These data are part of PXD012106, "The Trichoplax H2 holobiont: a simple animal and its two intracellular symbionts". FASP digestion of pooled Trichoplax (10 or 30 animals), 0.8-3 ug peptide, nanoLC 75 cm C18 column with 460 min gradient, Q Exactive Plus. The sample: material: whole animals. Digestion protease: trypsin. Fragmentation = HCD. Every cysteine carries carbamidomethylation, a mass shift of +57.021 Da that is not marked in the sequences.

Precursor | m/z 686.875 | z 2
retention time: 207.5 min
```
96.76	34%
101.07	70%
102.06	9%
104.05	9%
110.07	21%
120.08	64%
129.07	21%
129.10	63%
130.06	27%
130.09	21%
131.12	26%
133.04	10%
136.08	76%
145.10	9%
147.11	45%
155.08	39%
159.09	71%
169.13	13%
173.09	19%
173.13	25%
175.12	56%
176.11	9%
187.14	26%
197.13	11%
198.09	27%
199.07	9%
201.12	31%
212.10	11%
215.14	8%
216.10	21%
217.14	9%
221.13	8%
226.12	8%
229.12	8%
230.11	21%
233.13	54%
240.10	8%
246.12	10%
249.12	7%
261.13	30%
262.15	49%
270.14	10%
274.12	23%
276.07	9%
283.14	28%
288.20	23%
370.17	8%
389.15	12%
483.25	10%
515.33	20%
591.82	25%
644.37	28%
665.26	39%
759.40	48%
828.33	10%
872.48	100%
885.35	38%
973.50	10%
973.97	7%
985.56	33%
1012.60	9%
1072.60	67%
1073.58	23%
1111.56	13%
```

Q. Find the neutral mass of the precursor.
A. Take the m/z, subtract 1.00728, multiply what remains by 2, and you get 1371.735 Da.

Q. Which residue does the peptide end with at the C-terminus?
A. Arginine, written R.

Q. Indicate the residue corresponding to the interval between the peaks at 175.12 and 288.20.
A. It works out to 113.08, which fits leucine or isoleucine (L/I) (residue mass 113.08).

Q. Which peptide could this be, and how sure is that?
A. ATQSLLDENILR [firm, 99%]

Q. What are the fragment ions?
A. 101.07 [immonium Q], 102.06 [immonium E], 145.10 [a2], 155.08 [b2-H2O], 173.09 [b2], 175.12 [y1], 283.14 [b3-H2O], 288.20 [y2], 370.17 [b4-H2O], 483.25 [b5-H2O], 515.33 [y4], 591.82 [y10-H2O 2+], 644.37 [y5], 759.40 [y6], 872.48 [y7], 985.56 [y8], 1072.60 [y9]

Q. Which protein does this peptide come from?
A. Biogenesis of lysosome-related organelles complex 1 subunit 7 (TRIADDRAFT_63619, B3RN86, Trichoplax adhaerens), residues 39 to 50.

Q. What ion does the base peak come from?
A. The ion at m/z 872.48 is y7, corresponding to the last 7 residues (LDENILR), charge 1+.